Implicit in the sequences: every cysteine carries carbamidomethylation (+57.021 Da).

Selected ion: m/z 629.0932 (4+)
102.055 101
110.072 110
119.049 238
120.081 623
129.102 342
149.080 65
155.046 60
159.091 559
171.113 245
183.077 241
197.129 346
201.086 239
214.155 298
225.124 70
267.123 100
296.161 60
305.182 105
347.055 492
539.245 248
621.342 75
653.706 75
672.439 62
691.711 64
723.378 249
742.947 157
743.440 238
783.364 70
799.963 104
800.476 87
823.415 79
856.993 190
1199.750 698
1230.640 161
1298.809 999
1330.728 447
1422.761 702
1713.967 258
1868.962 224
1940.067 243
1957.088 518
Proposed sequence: QLAEDPFNNWVALNKKGAIVTGK
Confidence: 0.90
Precursor error: -0.0 ppm | From protein: Small ribosomal subunit protein bS1 (rpsA, P0AG69) | Observed mass: 2512.344 Da | Residues the ladder does not order: Q1-D5, P6-F7, A12-K16, G17-V20, T21-K23
Peak identities: {"y3 +TGK": 305.18, "y12": 1199.75, "y13 +V": 1298.81, "y14^2+ +W": 742.95, "y15^2+ +N": 799.96, "y16^2+ +N": 856.99, "y18 +PF": 1957.09, "b16": 1868.96, "y1-H2O": 129.10, "y18-NH3": 1940.07, "b2-NH3": 225.12, "b3-NH3": 296.16, "b5-H2O": 539.25, "b7-H2O": 783.36, "a2": 214.16, "internal VA": 171.11, "internal AE-H2O": 183.08, "internal AE": 201.09, "imm. E": 102.06, "imm. F": 120.08, "imm. W": 159.09}

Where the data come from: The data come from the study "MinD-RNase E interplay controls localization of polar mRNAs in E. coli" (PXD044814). Species sampled: Escherichia coli. The study asks which proteins localize E. coli mRNAs to the cell poles. Polar transcripts tagged with MS2 binding sites, or an untagged binding-site control, were expressed in a minicell-producing strain. Proteins bound to MS2-GFP were pulled down from purified minicells with anti-GFP and identified by LC-MS/MS. Sample details: strain: chi1488 (minicell-producing); material: minicells (cell poles); extract: anti-GFP pull-down of MS2-GFP-bound RNA, on-bead tryptic digest. Digestion enzyme: trypsin. The experiment used Q Exactive Plus as its mass spectrometer. Fragments with a clear isotope pattern were recalculated as singly charged ions.